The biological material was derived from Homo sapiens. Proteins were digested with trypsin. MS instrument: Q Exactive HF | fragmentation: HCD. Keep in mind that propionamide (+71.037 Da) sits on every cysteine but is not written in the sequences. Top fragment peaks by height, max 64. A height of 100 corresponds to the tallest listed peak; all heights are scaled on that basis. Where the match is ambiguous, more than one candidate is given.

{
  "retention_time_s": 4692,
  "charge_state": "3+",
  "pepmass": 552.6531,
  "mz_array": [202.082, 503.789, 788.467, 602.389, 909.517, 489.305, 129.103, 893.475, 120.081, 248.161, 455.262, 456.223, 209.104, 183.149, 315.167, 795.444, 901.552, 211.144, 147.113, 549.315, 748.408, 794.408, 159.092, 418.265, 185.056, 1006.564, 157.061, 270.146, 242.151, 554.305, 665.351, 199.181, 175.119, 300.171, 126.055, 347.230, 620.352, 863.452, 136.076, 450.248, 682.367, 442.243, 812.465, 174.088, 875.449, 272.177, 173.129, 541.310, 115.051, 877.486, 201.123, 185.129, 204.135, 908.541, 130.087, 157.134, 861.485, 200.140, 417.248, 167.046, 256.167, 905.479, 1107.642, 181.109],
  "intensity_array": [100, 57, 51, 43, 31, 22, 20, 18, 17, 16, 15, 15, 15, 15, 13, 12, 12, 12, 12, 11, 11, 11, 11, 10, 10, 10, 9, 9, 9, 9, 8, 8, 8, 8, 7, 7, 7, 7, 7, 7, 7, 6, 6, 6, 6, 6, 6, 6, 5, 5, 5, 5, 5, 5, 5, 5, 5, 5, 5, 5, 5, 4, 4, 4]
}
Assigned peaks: 147.113 [y(1)] | 204.135 [y(2)] | 417.248 [y(5)] | 554.305 [y(6)] | 682.367 [y(7)] | 795.444 [y(8)] | 908.541 [y(9)] | 1107.642 [y(11)] | 209.104 [b(2)] | 450.248 [b(5)] | 549.315 [b(6)] | 620.352 [b(7)] | 748.408 [b(8)] | 861.485 [b(9)] | 129.103 [y(1)-H2O] | 130.087 [y(1)-NH3] | 181.109 [a(2)]
Proposed sequence: HALGAVAQLLQHAAAGK, 0.99
Formula: C73H122N24O20; Monoisotopic mass: 1654.9267 Da; Precursor error: +6.5 ppm; Share of listed intensity explained: 18%; Backbone bonds with an ion: 11 of 16; Protein match: Ras GTPase-activating-like protein IQGAP3 (IQGAP3, Q86VI3); Stretches of unproven order: H1-A2, L3-A5